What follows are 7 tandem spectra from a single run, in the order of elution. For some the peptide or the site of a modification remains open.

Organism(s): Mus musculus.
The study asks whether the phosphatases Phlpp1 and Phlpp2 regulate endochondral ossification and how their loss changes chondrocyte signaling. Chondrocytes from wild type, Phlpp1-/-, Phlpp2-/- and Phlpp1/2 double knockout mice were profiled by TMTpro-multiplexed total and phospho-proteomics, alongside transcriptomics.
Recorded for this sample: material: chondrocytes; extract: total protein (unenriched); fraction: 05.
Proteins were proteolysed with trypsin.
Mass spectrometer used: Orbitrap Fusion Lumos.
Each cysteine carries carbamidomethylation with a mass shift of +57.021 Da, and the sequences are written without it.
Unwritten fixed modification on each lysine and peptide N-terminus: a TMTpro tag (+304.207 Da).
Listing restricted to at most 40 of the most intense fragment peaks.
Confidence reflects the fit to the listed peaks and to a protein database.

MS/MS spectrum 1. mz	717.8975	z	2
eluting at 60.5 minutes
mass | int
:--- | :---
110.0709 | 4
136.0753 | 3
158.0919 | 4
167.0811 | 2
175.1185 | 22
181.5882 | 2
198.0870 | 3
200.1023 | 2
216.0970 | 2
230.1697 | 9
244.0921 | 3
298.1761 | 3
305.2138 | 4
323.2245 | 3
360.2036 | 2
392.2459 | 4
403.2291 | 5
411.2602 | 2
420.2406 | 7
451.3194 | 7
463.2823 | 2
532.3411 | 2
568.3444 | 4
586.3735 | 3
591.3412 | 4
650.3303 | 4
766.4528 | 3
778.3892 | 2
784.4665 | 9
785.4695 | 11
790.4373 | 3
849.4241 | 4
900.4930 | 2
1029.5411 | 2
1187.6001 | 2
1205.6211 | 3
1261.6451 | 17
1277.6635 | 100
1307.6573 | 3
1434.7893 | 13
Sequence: SAQQALELDR
Confidence in the match: medium, 80%
Other possibilities: none close
Observed mass: 1433.780 Da
Peak identities:
158.0919	y1-NH3+
175.1185	y1+
305.2138	tag ion
392.2459	b1+
403.2291	y3+
463.2823	b2+
591.3412	b3+
790.4373	b5+
1434.7893	precursor+

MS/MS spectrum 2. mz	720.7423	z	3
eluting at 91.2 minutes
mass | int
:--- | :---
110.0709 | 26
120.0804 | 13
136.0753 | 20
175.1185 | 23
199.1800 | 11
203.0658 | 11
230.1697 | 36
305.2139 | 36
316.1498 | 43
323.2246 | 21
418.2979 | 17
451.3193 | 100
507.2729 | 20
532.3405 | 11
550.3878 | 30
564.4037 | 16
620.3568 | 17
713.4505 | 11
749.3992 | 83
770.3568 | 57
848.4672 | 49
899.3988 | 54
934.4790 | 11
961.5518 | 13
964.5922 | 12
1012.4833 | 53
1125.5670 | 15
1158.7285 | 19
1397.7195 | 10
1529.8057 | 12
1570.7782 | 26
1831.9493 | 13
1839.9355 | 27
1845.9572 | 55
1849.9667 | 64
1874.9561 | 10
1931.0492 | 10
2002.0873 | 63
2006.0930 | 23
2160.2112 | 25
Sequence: LNVAEVTQSEIAQK plus a sodium ion in place of a proton (+21.982 Da), site not determined
Confidence in the match: very low, 30%
Other possibilities: DLDTVASDMMVLLK selected as M+1 [very low, 5%]
Observed mass: 2159.205 Da
Peak identities (best match):
305.2139	tag ion
418.2979	b1+
451.3193	y1+
532.3405	b2+
1397.7195	b10+
1529.8057	y11+
2160.2112	precursor+

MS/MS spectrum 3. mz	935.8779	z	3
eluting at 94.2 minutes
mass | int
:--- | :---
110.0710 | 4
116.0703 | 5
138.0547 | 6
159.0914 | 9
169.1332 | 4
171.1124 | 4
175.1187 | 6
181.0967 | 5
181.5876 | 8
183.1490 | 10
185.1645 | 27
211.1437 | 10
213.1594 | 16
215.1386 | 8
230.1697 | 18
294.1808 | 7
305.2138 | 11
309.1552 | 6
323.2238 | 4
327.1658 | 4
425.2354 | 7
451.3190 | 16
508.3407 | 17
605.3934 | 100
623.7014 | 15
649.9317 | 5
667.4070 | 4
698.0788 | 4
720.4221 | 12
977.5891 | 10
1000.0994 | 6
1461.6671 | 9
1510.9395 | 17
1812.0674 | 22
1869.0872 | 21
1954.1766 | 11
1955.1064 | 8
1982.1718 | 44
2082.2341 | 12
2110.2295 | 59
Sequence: KEKPDSVDGLQPLVN[Deamidated]GVP
Confidence in the match: medium, 65%
Other possibilities: none close
Observed mass: 2804.612 Da
Peak identities:
116.0703	y1+
215.1386	y2+
305.2138	tag ion
425.2354	int PLVN[Deamidated]
649.9317	b3++
1510.9395	b5+
1812.0674	b8+
1869.0872	b9+
1954.1766	a10+
1982.1718	b10+
2082.2341	a11+
2110.2295	b11+

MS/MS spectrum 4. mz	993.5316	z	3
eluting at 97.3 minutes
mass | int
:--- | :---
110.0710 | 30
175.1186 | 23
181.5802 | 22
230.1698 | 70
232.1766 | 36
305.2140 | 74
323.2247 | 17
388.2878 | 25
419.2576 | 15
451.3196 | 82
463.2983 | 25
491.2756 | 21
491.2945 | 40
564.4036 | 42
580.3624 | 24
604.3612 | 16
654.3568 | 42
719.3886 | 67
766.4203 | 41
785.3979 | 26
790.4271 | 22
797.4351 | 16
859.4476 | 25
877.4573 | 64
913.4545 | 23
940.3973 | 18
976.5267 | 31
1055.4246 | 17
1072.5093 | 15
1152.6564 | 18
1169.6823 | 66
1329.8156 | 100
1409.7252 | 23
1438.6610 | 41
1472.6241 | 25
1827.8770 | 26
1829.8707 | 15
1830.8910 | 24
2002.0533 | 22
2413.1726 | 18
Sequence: GEIDASVPEMEADLRGPQVDIK selected as M+1
Confidence in the match: fairly high, 90%
Other possibilities: none close
Formula: C116[13C]14H215N29[15N]4O43S
Explained intensity: 42%
Protein's organism: Mus musculus
Observed mass: 2977.573 Da (M+1 peak)
Peak identities:
305.2140	tag ion
451.3196	y1+
491.2756	b2+
564.4036	y2+
604.3612	b3+
719.3886	b4+
790.4271	b5+
859.4476	b6-H2O+
877.4573	b6+
976.5267	b7+
1329.8156	y9+
2002.0533	y15+

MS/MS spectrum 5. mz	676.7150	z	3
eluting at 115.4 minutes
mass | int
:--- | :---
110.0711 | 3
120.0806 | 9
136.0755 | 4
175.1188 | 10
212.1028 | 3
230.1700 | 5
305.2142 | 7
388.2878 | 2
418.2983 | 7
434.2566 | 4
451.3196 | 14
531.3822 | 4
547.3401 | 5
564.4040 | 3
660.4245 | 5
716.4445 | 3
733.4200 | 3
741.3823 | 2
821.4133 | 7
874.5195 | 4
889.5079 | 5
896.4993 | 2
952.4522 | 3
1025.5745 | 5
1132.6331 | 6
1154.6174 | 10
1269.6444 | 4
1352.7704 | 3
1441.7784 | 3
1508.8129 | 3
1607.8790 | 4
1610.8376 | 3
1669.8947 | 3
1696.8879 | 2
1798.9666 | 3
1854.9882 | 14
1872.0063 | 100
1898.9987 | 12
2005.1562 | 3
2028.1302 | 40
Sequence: ILVEDELSSPVVVFR, carrying a sodium ion in place of a proton (+21.982 Da) at an undetermined site
Confidence in the match: fairly high, 90%
Other possibilities: none close
Protein's organism: Mus musculus
Observed mass: 2027.123 Da
Peak identities:
120.0806	F immonium
175.1188	y1+
305.2142	tag ion
418.2983	b1+
531.3822	b2+
716.4445	y6+
874.5195	b5+
1154.6174	y10+
1269.6444	y11+
1508.8129	b11+
1607.8790	b12+
1610.8376	y14+
2028.1302	precursor+

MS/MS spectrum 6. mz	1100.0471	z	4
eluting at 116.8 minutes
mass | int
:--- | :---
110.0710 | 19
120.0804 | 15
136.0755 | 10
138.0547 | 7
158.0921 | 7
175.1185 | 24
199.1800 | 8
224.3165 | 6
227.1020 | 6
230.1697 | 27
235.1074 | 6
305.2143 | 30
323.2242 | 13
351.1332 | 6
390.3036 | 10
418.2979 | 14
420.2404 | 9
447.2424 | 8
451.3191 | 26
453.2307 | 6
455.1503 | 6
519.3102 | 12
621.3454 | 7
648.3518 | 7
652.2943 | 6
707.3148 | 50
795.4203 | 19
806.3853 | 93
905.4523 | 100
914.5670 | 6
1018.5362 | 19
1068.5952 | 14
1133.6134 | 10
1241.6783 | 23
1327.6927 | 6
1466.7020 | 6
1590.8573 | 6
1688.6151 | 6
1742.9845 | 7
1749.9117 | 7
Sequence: DGDDVVIIGLFQGDGDPAYLQYQDAAN[Deamidated]NLREDYK
Confidence in the match: low, 50%
Other possibilities: none close
Observed mass: 4396.159 Da
Peak identities:
120.0804	F immonium
136.0755	Y immonium
235.1074	int AY
305.2143	tag ion
420.2404	b1+
451.3191	y1+
621.3454	y7++
707.3148	b4+
806.3853	b5+
905.4523	b6+
1018.5362	b7+
1241.6783	y7+

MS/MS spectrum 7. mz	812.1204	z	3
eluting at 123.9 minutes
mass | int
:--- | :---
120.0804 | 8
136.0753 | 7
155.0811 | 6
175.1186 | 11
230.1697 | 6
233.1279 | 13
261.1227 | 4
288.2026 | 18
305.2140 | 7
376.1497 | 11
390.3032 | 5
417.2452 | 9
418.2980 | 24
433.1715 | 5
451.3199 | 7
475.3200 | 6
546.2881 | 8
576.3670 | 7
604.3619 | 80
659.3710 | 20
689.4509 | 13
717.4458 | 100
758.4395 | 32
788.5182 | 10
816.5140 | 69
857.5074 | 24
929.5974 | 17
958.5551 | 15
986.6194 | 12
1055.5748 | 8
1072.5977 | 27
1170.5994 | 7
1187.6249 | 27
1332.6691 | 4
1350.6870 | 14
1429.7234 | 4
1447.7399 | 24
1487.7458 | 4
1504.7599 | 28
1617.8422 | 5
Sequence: LGELVLGPYDNTVVLEELR selected as M+1
Confidence in the match: fairly high, 90%
Other possibilities: none close
Formula: C104[13C]7H182N24[15N]2O34
Explained intensity: 97%
Protein's organism: Mus musculus
Observed mass: 2433.339 Da (M+1 peak)
Peak identities:
136.0753	Y immonium
155.0811	int GP
175.1186	y1+
233.1279	int PY-CO
261.1227	int PY
288.2026	y2+
305.2140	tag ion
376.1497	int PYD
390.3032	a1+
417.2452	y3+
418.2980	b1+
433.1715	int GPYD
475.3200	b2+
546.2881	y4+
576.3670	a3+
604.3619	b3+
659.3710	y5+
689.4509	a4+
717.4458	b4+
758.4395	y6+
788.5182	a5+
816.5140	b5+
857.5074	y7+
929.5974	b6+
958.5551	y8+
986.6194	b7+
1055.5748	y9-NH3+
1072.5977	y9+
1170.5994	y10-NH3+
1187.6249	y10+
1332.6691	y11-H2O+
1350.6870	y11+
1429.7234	y12-H2O+
1447.7399	y12+
1487.7458	y13-NH3+
1504.7599	y13+
1617.8422	y14+